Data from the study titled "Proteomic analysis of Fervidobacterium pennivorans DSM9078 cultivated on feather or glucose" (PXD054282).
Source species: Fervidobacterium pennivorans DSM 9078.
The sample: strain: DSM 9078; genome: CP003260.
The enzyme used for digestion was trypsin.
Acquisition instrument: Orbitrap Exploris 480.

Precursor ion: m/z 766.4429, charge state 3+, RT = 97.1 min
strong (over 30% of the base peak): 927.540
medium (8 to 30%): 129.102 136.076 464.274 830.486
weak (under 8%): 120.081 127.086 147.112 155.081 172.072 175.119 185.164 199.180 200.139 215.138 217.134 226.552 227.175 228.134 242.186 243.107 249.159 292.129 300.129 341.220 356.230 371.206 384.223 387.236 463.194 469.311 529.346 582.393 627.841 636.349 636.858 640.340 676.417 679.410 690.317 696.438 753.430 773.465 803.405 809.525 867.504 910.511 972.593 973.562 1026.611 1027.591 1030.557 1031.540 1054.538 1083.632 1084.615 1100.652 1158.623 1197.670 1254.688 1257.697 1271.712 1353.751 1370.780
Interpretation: LKNILNLYQNGVPGPFQLLR (almost certain, 99%)
Formula: C107H173N29O27
Precursor mass error: +0.6 ppm
Intensity explained: 82%
Backbone bonds with an ion: 16 of 19
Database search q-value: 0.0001
Protein match: Amino acid racemase (Ferpe_0789, H9UBL2)
Position in protein: 66-85
Order taken from the database: L1-K2, Q17-L19
Ion assignments: F immonium (120.081), PG-CO internal (127.086), Y immonium (136.076), PG internal (155.081), NG internal (172.072), y1 (175.119), IL-CO internal (199.180), NI-CO internal (200.139), IL internal (227.175), NI internal (228.134), b2 (242.186), QN internal (243.107), YQ internal (292.129), QNG internal (300.129), NIL internal (341.220), b3 (356.230), y6(2+) (387.236), YQNG internal (463.194), y8(2+) (464.274), b4 (469.311), y4 (529.346), b5 (582.393), b11-NH3(2+) (627.841), PGPFQL internal (640.340), y5 (676.417), b6-NH3 (679.410), b6 (696.438), y6 (773.465), b7 (809.525), y7 (830.486), y8-NH3 (910.511), y8 (927.540), b8 (972.593), y9 (1026.611), y10 (1083.632), b9 (1100.652), y11 (1197.670), b11-NH3 (1254.688), b11 (1271.712), b12-NH3 (1353.751), b12 (1370.780)